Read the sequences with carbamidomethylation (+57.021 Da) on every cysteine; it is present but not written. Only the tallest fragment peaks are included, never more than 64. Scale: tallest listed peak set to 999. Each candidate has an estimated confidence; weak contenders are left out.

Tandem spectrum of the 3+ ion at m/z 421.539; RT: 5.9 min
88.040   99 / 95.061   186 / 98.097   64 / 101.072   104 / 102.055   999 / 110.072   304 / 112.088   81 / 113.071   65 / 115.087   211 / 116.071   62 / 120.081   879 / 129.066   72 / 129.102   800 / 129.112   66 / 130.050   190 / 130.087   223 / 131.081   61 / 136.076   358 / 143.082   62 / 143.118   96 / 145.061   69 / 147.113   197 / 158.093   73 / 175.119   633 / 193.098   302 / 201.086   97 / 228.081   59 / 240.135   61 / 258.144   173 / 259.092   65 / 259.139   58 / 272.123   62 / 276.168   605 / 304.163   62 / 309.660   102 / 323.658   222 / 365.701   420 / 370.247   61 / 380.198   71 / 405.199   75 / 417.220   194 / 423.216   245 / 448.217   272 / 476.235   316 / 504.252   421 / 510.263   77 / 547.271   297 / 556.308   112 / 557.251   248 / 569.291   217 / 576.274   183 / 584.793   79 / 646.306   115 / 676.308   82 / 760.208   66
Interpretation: KVEETEAAEEK - 90%
Modifications: none | Formula: C52H87N13O23 | Theoretical neutral mass: 1261.6038 Da | Matched intensity: 30% | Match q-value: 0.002 | From protein: DNA topoisomerase 1 (topA, Q1D812) | Residues: 394-404 | Observed mass: 1261.595 Da | Order taken from the database: K1-T5
What each peak is:
imm E	102.055
y1-H2O	129.102
y1-NH3	130.087
y1	147.113
y2-H2O	258.144
y3	405.199
y4	476.235
y5	547.271
b5-H2O	569.291
y6	676.308

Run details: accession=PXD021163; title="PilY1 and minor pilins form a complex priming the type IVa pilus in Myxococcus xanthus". The sample was sourced from Myxococcus xanthus DK 1622. Conditions of this sample: strain: DK1622 derivative. The peptides come from proteins digested with trypsin. MS instrument: Q Exactive.